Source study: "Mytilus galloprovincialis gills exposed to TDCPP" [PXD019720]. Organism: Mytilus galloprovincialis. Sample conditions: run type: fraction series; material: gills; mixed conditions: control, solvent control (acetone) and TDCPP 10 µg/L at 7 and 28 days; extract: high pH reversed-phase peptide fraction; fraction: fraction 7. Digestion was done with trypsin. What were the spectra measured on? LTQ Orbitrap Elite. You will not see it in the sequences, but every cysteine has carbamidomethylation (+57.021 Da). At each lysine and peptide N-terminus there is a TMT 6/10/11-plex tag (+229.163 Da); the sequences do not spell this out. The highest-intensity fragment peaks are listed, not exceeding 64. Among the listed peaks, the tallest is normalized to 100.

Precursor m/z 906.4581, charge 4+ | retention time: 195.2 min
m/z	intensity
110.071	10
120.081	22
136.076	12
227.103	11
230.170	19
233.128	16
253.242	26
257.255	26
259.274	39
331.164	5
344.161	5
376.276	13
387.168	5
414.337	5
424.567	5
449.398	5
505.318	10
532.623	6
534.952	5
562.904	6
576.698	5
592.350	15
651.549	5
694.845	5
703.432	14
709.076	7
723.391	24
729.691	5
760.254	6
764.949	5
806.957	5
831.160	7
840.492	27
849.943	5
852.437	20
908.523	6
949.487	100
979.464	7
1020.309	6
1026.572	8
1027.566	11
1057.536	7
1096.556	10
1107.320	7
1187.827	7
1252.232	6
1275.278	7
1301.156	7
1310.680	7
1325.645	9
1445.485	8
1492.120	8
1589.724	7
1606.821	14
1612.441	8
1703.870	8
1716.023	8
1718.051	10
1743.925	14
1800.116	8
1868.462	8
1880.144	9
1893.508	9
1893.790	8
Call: FNVLHWHIVDDPSFPYTSAAFPEMSEK (probable)
Precursor error: +0.7 ppm | Backbone bonds with an ion: 10 of 26 | Order not shown by the fragments: F1-L4, H7-A20
Peak assignments:
H immonium	110.071
F immonium	120.081
Y immonium	136.076
cleaved tag	230.170
int(TSAA)	331.164
y(1)	376.276
y(2)	505.318
y(3)	592.350
b(4)	703.432
y(4)	723.391
b(5)	840.492
y(5)	852.437
y(6)	949.487
b(6)	1026.572
y(7)	1096.556